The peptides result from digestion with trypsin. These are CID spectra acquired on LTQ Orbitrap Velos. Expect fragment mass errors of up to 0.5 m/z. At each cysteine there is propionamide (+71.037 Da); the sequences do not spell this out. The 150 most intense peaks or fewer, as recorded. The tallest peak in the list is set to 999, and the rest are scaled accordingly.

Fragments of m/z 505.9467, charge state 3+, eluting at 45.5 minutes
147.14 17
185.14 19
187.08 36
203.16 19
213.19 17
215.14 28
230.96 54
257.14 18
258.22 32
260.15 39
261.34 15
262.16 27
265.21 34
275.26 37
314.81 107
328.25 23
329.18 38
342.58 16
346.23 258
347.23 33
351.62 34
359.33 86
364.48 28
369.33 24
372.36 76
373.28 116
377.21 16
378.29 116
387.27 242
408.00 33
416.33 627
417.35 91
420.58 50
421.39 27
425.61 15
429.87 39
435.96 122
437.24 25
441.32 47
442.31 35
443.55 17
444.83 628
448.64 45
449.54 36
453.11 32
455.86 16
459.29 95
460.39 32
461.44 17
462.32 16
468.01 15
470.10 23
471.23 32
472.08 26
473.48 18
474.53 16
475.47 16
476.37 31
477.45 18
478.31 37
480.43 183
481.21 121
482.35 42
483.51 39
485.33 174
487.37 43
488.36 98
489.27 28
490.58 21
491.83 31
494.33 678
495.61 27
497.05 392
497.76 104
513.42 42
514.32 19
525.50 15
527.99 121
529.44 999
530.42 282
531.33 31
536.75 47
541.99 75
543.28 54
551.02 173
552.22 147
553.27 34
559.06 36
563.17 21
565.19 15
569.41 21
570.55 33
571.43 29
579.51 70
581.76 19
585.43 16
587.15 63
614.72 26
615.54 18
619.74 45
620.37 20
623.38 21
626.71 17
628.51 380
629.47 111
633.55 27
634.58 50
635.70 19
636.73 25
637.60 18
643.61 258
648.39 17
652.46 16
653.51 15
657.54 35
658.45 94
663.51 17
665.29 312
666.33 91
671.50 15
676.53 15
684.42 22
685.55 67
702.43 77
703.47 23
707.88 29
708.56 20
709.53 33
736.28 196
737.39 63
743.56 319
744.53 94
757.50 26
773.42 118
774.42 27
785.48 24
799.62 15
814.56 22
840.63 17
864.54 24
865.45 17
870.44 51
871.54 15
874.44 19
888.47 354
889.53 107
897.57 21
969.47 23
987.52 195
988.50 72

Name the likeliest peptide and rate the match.
TEKLDDADVIGVIK
Certainty: 99%

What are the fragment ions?
529.44: y5, 494.33: b9++, 444.83: b8++, 416.33: y4, 628.51: y6, 888.47: b8, 743.56: y7, 530.42: y5 13C, 643.61: y12++, 387.27: b7++, 987.52: b9, 485.33: b9-H2O++, 551.02: b10++, 435.96: b8-H2O++, 773.42: b7, 378.29: b7-H2O++, 629.47: y6 13C, 889.53: b8 13C, 314.81: y6++, 744.53: y7 13C, 417.35: y4 13C, 359.33: y3, 702.43: b6, 988.50: b9 13C, 774.42: b7 13C, 703.47: b6 13C, 684.42: b6-H2O, 814.56: y8

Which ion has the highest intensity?
What appears at m/z 529.44 is y5, namely the last 5 residues (IGVIK), charge 1+.

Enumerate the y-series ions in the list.
y3, y4, y5, y6, y7, y8 and y12.

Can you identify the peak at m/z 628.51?
What appears at m/z 628.51 is y6, namely the last 6 residues (VIGVIK), charge 1+.

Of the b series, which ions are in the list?
b6, b7, b8, b9 and b10.